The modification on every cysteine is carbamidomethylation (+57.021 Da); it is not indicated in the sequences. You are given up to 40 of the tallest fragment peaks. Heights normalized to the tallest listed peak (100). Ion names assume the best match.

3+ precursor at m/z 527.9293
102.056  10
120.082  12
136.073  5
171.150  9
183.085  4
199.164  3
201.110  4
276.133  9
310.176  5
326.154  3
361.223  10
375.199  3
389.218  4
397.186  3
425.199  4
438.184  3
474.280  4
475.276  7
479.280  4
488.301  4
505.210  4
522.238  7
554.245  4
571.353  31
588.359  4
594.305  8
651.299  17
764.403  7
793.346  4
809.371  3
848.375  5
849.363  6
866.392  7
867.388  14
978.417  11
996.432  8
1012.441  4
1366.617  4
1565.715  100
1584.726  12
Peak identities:
m/z 310.176: y2
m/z 554.245: y4
m/z 651.299: y5
m/z 326.154: y5++
m/z 809.371: y7
m/z 866.392: y8
m/z 474.280: b5
m/z 848.375: y8-H2O
m/z 849.363: y8-NH3
m/z 978.417: y9-NH3
m/z 1366.617: y13-NH3
m/z 171.150: a2
m/z 276.133: internal GAF
m/z 389.218: internal GAFL
m/z 102.056: Imm-E
m/z 120.082: Imm-F
m/z 136.073: Imm-Y
Proposed peptide: VVGAFLEGGTPDEYK
Assignment confidence: high, 90%
Modified residues: none; Monoisotopic mass: 1580.7722 Da; Precursor error: -3.9 ppm; Matched intensity: 32%; Source protein: monodehydroascorbate reductase (NADH) (E5676_scaffold352G003660, A0A5D3DNM4); Organism: Cucumis melo; Observed mass: 1580.766 Da

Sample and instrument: Organism of origin: Cucumis melo var. momordica. Phloem sap EVs purified, processed by automated SP3 on carboxylate magnetic beads, trypsin digested; nanoLC C18 60 min gradient on TripleTOF 6600plus, data-dependent acquisition. Experimental condition: material: phloem sap extracellular vesicles. Enzymatic digestion was performed using trypsin. Instrument: TripleTOF 5600.